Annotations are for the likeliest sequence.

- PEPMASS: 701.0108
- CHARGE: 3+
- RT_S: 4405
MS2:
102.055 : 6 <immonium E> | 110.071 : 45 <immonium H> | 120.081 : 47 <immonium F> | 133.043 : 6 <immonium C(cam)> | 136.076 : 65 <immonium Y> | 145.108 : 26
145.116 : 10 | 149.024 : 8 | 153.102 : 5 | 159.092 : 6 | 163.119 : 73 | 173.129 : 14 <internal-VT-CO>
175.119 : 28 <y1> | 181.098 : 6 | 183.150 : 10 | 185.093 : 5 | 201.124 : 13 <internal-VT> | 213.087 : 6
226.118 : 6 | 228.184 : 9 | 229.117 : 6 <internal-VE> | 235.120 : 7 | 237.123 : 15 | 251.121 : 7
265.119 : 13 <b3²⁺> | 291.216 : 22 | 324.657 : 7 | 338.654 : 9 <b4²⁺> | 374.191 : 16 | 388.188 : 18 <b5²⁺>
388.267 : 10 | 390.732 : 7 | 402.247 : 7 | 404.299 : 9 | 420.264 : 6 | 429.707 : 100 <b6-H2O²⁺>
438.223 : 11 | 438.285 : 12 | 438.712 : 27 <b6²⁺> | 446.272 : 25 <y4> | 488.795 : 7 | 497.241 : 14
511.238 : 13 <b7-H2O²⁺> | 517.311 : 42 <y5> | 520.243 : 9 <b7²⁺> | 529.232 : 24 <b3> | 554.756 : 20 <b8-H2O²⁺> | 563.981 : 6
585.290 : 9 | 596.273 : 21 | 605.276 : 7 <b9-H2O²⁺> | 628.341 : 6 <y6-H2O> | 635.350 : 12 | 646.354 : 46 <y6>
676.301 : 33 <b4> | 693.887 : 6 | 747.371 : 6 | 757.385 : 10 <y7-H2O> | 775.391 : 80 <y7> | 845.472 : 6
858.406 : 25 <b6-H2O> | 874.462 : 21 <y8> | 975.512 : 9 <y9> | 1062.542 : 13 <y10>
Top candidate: (+144.10)-SHC(+57.02)FVTYSTVEEAVATR
Confidence: 0.99
Modifications: an iTRAQ 4-plex tag on the N-terminus and carbamidomethylation on C3; Elemental formula: C88[13C]3H141N24[15N]O30S; Theoretical neutral mass: 2100.0068 Da; Share of listed intensity explained: 67%; Backbone bonds with an ion: 12 of 16; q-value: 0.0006; From protein: Apoptotic chromatin condensation inducer in the nucleus (ACIN1, Q9UKV3); Residues: 1050-1066; Measured neutral mass: 2100.011 Da

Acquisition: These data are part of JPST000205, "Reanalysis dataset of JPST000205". Species: Homo sapiens. Quantitative proteomics comparing a metastatic clone of the colorectal cancer cell line HCT116 with its non-metastatic parent clone. Samples were iTRAQ 4-plex labelled (metastatic: 116/117. Conditions of this sample: strain: HCT116; material: cells; health: colorectal cancer; itraq mix: metastatic clone (116, 117) vs non-metastatic parent clone (114, 115). Protein digestion was performed with trypsin. Note that the instrument was LTQ Orbitrap Velos.